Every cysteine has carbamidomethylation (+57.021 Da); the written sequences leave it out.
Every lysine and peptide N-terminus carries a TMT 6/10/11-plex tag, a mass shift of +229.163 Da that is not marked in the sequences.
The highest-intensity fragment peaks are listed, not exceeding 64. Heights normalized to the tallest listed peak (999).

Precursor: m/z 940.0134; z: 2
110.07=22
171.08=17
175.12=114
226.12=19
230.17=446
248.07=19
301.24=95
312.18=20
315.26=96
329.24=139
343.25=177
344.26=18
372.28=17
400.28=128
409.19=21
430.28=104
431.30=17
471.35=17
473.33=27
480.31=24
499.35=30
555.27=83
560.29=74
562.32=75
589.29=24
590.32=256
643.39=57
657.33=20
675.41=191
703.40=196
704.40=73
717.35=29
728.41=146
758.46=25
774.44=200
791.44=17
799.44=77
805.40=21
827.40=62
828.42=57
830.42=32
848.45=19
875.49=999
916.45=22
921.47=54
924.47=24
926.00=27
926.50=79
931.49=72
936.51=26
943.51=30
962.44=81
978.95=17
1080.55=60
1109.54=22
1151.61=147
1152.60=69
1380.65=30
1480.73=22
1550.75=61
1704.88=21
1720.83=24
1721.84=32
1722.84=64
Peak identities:
m/z 175.12: y1 +R
m/z 312.18: y2 +H
m/z 589.29: y4 +YN
m/z 717.35: y5 +Q
m/z 830.42: y6 +L
m/z 943.51: y7 +L
m/z 1080.55: y8 +H
m/z 1151.61: y9 +A
m/z 1380.65: y11 +ND
m/z 1550.75: y13 +AV
m/z 329.24: b1 +V
m/z 400.28: b2 +A
m/z 499.35: b3 +V
m/z 728.41: b5 +ND
m/z 799.44: b6 +A
m/z 936.51: b7 +H
m/z 1704.88: b13
m/z 409.19: y3-NH3
m/z 926.50: y7-NH3
m/z 301.24: a1
m/z 372.28: a2
m/z 471.35: a3
m/z 931.49: precursor-NH3++
m/z 110.07: imm(H)
m/z 230.17: intact tag
Top candidate: VAVNDAHLLQYNHR 99%
Mods: only the fixed ones | Elemental formula: C80[13C]4H132N25[15N]O23 | Calculated mass: 1878.0063 Da | Backbone bonds with an ion: 11 of 13 | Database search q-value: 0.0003 | Species: Homo sapiens | Precursor neutral mass: 1878.012 Da

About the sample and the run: Sampled organism(s): Homo sapiens. The sample: run type: fraction series; material: synovial tissue; mixed groups: rheumatoid arthritis pools and osteoarthritis pools; extract: high pH reversed-phase peptide fraction. Digested with trypsin. Measured on Q Exactive (HCD).